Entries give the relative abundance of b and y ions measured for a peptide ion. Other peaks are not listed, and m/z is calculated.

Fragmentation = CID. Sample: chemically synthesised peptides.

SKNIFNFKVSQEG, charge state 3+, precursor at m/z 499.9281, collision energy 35
647.336 [100] [y6]
647.351 [100] [b11^2+]
711.872 [46] [b12^2+]
583.322 [22] [b10^2+]
426.224 [20] [b7^2+]
490.272 [17] [b8^2+]
539.806 [11] [b9^2+]
352.690 [11] [b6^2+]
295.668 [11] [b5^2+]
443.261 [11] [b4]
590.330 [9] [b5]
704.373 [8] [b6]
519.241 [8] [y5]
454.727 [7] [y8^2+]
205.082 [7] [y2]
420.173 [6] [y4]
851.441 [5] [b7]
908.447 [4] [y8]
794.404 [3] [y7]
330.177 [3] [b3]
397.706 [3] [y7^2+]
333.140 [3] [y3]
641.825 [2] [y11^2+]
216.134 [2] [b2]
528.261 [2] [y9^2+]
324.172 [1] [y6^2+]
1078.604 [1] [b9]
1165.636 [1] [b10]
979.536 [1] [b8]
1055.516 [1] [y9]
222.134 [1] [b4^2+]
1168.600 [1] [y10]
1282.643 [1] [y11]

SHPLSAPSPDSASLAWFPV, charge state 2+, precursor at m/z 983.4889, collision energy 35
876.423 [100] [b17^2+]
1751.839 [35] [b17]
1604.770 [23] [b16]
802.889 [14] [b16^2+]
1418.691 [11] [b15]
924.949 [9] [b18^2+]
362.207 [8] [y3]
1347.654 [6] [b14]
1373.674 [5] [y13]
1147.538 [3] [b12]
709.849 [2] [b15^2+]
777.389 [2] [b8]
593.304 [2] [b6]
1189.589 [2] [y11]
1234.570 [2] [b13]
819.440 [2] [y7]
548.287 [1] [y4]
1444.711 [1] [y14]
989.469 [1] [b10]
732.408 [1] [y6]
619.324 [1] [y5]
435.235 [1] [b4]
1076.501 [1] [b11]
1741.880 [1] [y17]
1531.743 [1] [y15]
522.267 [1] [b5]
690.357 [1] [b7]
1276.621 [1] [y12]
890.477 [1] [y8]
674.331 [1] [b14^2+]
939.973 [1] [y18^2+]
1644.827 [1] [y16]
617.789 [1] [b13^2+]
538.754 [1] [b11^2+]
1092.536 [1] [y10]
322.151 [1] [b3]
874.442 [1] [b9]

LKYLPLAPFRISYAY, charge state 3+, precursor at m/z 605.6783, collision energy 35
817.477 [100] [b14^2+]
508.764 [92] [y8^2+]
700.427 [74] [b12^2+]
781.958 [64] [b13^2+]
799.508 [51] [b7]
1016.520 [24] [y8]
544.282 [21] [y9^2+]
400.257 [18] [b7^2+]
416.182 [15] [y3]
728.471 [9] [b6]
253.118 [9] [y2]
649.351 [7] [y11^2+]
656.911 [5] [b11^2+]
182.081 [5] [y1]
616.298 [5] [y5]
386.703 [4] [y6^2+]
518.334 [4] [b4]
772.399 [3] [y6]
503.214 [3] [y4]
787.424 [3] [y13^2+]
522.318 [3] [b9^2+]
448.784 [2] [b8^2+]
919.467 [2] [y7]
364.739 [1] [b6^2+]
405.250 [1] [b3]
1087.557 [1] [y9]
615.386 [1] [b5]
705.893 [1] [y12^2+]
242.186 [1] [b2]
851.472 [1] [y14^2+]
896.560 [1] [b8]
460.237 [1] [y7^2+]
308.197 [1] [b5^2+]
203.128 [1] [b3^2+]
600.369 [1] [b10^2+]
1043.629 [1] [b9]
1312.814 [1] [b11]
1200.641 [1] [y10]
1199.730 [1] [b10]

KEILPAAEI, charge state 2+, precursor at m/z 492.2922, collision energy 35
484.313 [100] [b4]
852.483 [87] [b8]
500.271 [68] [y5]
426.745 [53] [b8^2+]
723.440 [39] [b7]
371.229 [15] [b3]
652.403 [13] [b6]
613.356 [12] [y6]
261.145 [11] [y2]
362.224 [9] [b7^2+]
332.182 [6] [y3]
581.366 [4] [b5]
403.219 [3] [y4]
258.145 [2] [b2]
726.440 [1] [y7]
326.705 [1] [b6^2+]
855.482 [1] [y8]
291.186 [1] [b5^2+]

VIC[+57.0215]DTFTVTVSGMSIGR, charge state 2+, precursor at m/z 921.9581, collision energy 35
707.350 [100] [y7]
907.467 [85] [y9]
735.867 [65] [y14^2+]
806.419 [47] [y8]
620.318 [43] [y6]
1107.583 [42] [y11]
815.882 [31] [y15^2+]
736.333 [28] [b6]
872.424 [22] [y16^2+]
1006.535 [21] [y10]
1254.651 [21] [y12]
837.381 [17] [b7]
936.450 [17] [b8]
563.297 [16] [y5]
432.257 [15] [y4]
589.265 [13] [b5]
1470.726 [13] [y14]
1223.598 [11] [b11]
1136.566 [10] [b10]
1037.497 [10] [b9]
1411.660 [8] [b13]
345.224 [7] [y3]
554.295 [7] [y11^2+]
1498.692 [7] [b14]
1668.797 [7] [b16]
488.217 [6] [b4]
1630.756 [6] [y15]
1355.699 [6] [y13]
373.190 [6] [b3]
454.237 [5] [y9^2+]
678.353 [5] [y13^2+]
1611.776 [3] [b15]
1280.619 [2] [b12]
1743.840 [1] [y16]

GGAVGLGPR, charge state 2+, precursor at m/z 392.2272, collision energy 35
499.299 [100] [y5]
329.193 [67] [y3]
455.261 [45] [b6]
285.156 [36] [b4]
442.277 [18] [y4]
598.367 [15] [y6]
186.087 [14] [b3]
342.177 [10] [b5]
335.206 [9] [y7^2+]
272.172 [8] [y2]
512.283 [6] [b7]
299.687 [5] [y6^2+]
669.404 [1] [y7]
363.716 [1] [y8^2+]
609.336 [1] [b8]
175.119 [1] [y1]
115.050 [1] [b2]
221.642 [1] [y4^2+]
250.153 [1] [y5^2+]
726.426 [1] [y8]

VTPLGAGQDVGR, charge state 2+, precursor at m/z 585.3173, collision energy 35
485.259 [100] [y10^2+]
969.511 [6] [y10]
759.374 [6] [y8]
539.319 [5] [b6]
631.316 [4] [y6]
411.260 [3] [b4]
938.494 [2] [b10]
331.209 [2] [y3]
535.783 [2] [y11^2+]
702.353 [2] [y7]
201.123 [2] [b2]
446.236 [1] [y4]
468.282 [1] [b5]
574.294 [1] [y5]
232.140 [1] [y2]
724.399 [1] [b8]
839.426 [1] [b9]
175.119 [1] [y1]
298.176 [1] [b3]
995.516 [1] [b11]
872.458 [1] [y9]
596.340 [1] [b7]
316.162 [1] [y6^2+]
436.733 [1] [y9^2+]
380.191 [1] [y8^2+]
1070.559 [1] [y11]

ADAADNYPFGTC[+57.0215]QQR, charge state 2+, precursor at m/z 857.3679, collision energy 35
993.457 [100] [y8]
721.279 [24] [b7]
749.336 [15] [y6]
1156.520 [13] [y9]
591.267 [11] [y4]
965.400 [7] [b9]
1270.563 [6] [y10]
693.299 [4] [y11^2+]
728.817 [4] [y12^2+]
692.314 [4] [y5]
1123.469 [4] [b11]
818.332 [4] [b8]
558.215 [3] [b6]
1385.590 [3] [y11]
896.404 [3] [y7]
1539.617 [2] [b14]
578.764 [2] [y9^2+]
1022.421 [2] [b10]
444.173 [2] [b5]
431.236 [1] [y3]
448.706 [1] [y7^2+]
329.146 [1] [b4]
497.232 [1] [y8^2+]
1411.558 [1] [b13]
1456.627 [1] [y12]
303.178 [1] [y2]

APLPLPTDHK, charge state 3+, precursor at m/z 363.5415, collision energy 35
509.290 [100] [y9^2+]
460.764 [96] [y8^2+]
404.222 [60] [y7^2+]
299.153 [52] [y5^2+]
492.318 [43] [b5]
597.299 [40] [y5]
379.234 [36] [b4]
500.246 [34] [y4]
169.097 [23] [b2]
282.181 [19] [b3]
284.172 [17] [y2]
807.436 [8] [y7]
471.756 [5] [b9^2+]
399.199 [4] [y3]
142.589 [3] [y2^2+]
147.113 [3] [y1]
355.695 [2] [y6^2+]
805.445 [1] [b8]
710.383 [1] [y6]
589.371 [1] [b6]
250.627 [1] [y4^2+]
200.103 [1] [y3^2+]
690.419 [1] [b7]

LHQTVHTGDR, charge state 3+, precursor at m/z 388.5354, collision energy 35
448.215 [100] [y4]
379.209 [79] [b3]
457.228 [60] [y8^2+]
251.150 [55] [b2]
358.696 [28] [b6^2+]
525.757 [27] [y9^2+]
293.141 [21] [y5^2+]
495.244 [16] [b9^2+]
175.119 [14] [y1]
347.167 [9] [y3]
585.274 [8] [y5]
579.325 [8] [b5]
409.219 [7] [b7^2+]
342.675 [7] [y6^2+]
480.257 [6] [b4]
224.611 [2] [y4^2+]
290.146 [2] [y2]
290.166 [2] [b5^2+]
393.199 [2] [y7^2+]
240.632 [2] [b4^2+]
684.342 [2] [y6]
190.108 [1] [b3^2+]
785.390 [1] [y7]
716.384 [1] [b6]
126.079 [1] [b2^2+]
174.087 [1] [y3^2+]
913.449 [1] [y8]

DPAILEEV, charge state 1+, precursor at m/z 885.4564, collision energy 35
768.377 [100] [b7]
639.335 [34] [b6]
510.292 [15] [b5]
397.208 [8] [b4]
770.429 [5] [y7]
489.255 [3] [y4]
284.124 [3] [b3]
602.340 [2] [y5]
673.377 [1] [y6]
376.171 [1] [y3]
247.129 [1] [y2]

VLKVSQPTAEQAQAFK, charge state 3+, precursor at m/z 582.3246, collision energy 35
545.780 [100] [y10^2+]
799.930 [71] [b15^2+]
655.414 [58] [b6]
821.415 [38] [y7]
892.452 [35] [y8]
527.301 [32] [b10^2+]
527.355 [32] [b5]
766.907 [32] [y14^2+]
692.373 [31] [y6]
564.314 [30] [y5]
427.261 [27] [b8^2+]
726.396 [26] [b14^2+]
690.878 [22] [b13^2+]
493.277 [22] [y4]
626.848 [20] [b12^2+]
365.218 [18] [y3]
462.779 [16] [b9^2+]
294.181 [11] [y2]
440.323 [9] [b4]
702.859 [7] [y13^2+]
591.330 [7] [b11^2+]
213.160 [7] [b2]
609.809 [7] [y11^2+]
924.551 [6] [b9]
446.730 [6] [y8^2+]
823.449 [6] [y15^2+]
853.514 [6] [b8]
411.211 [5] [y7^2+]
341.255 [4] [b3]
1090.553 [3] [y10]
653.325 [3] [y12^2+]
1053.594 [3] [b10]
346.690 [3] [y6^2+]
993.500 [3] [y9]
376.737 [2] [b7^2+]
328.211 [2] [b6^2+]
497.254 [1] [y9^2+]
1252.690 [1] [b12]
752.466 [1] [b7]
171.131 [1] [b3^2+]
1181.652 [1] [b11]
282.661 [1] [y5^2+]
264.181 [1] [b5^2+]
183.113 [1] [y3^2+]
1380.748 [1] [b13]
247.142 [1] [y4^2+]